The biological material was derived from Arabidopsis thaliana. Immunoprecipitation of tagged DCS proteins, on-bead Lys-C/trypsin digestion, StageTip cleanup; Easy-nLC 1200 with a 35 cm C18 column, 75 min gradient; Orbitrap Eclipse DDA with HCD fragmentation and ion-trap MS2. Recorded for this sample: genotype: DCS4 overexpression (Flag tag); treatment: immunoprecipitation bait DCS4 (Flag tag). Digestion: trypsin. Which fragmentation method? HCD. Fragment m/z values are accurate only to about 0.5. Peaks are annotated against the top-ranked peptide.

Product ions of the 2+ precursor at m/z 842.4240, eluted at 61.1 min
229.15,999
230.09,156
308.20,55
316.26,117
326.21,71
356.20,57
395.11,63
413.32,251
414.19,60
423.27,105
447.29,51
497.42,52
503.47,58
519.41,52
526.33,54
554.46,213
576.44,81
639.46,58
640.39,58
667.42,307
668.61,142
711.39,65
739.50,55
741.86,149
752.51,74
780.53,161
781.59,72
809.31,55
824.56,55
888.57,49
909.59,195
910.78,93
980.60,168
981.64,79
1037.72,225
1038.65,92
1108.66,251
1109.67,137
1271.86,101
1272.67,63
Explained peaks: 229.15 (y2 +PL); 316.26 (y3 +S); 413.32 (y4 +P); 576.44 (y5 +Y); 308.20 (b3 +AVH); 423.27 (b4 +D); 554.46 (b5 +M); 667.42 (b6 +I); 780.53 (b7 +I); 909.59 (b8 +E); 980.60 (b9 +A); 1037.72 (b10 +G); 519.41 (b10^2); 1108.66 (b11 +A); 1271.86 (b12 +Y); 526.33 (a5); 639.46 (a6); 752.51 (a7); 414.19 (y4+i); 668.61 (b6+i); 781.59 (b7+i); 910.78 (b8+i); 981.64 (b9+i); 1038.65 (b10+i); 1109.67 (b11+i); 1272.67 (b12+i)
Leading candidate: AVHDMIIEAGAYPSPL
Confidence: 0.99
Next best: -
Chemical formula: C76H118N18O23S
Monoisotopic mass: 1682.8338 Da
Intensity explained: 81%
Cleavages seen: 12 of 15
Precursor neutral mass: 1682.833 Da
Order not fixed by the main ion series: A1-H3, P15-L16